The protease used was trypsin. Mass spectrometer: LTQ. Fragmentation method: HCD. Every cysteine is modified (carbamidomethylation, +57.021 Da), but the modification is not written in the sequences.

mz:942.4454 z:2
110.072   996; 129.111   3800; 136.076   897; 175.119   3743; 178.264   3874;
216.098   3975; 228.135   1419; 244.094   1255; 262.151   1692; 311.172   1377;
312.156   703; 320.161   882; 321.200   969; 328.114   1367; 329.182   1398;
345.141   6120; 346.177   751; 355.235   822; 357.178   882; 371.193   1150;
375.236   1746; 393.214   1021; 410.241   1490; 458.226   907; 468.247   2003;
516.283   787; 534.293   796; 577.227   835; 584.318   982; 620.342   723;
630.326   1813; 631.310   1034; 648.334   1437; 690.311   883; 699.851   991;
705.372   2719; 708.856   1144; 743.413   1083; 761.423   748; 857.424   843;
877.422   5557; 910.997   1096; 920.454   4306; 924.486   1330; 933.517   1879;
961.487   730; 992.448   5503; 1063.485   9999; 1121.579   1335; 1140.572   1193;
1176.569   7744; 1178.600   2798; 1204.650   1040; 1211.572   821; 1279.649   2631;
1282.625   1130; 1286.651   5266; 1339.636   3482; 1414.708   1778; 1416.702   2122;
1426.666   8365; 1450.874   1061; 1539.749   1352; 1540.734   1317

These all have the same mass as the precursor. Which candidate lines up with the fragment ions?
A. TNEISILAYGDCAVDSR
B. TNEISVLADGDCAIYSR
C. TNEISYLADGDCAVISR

C fits best. A count of matched b and y ions gives 8 for A, 8 for B and 14 for C.

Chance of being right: 99%
What each peak is:
1063.485 y10
1426.666 y13
1176.569 y11
345.141 b3
877.422 y8
992.448 y9
216.098 b2
175.119 y1
1339.636 y12
705.372 y6
375.236 y3
262.151 y2
328.114 b3-NH3
1539.749 y14
244.094 int(NE)
458.226 b4
136.076 Y immonium
690.311 b6-H2O
357.178 int(NEI)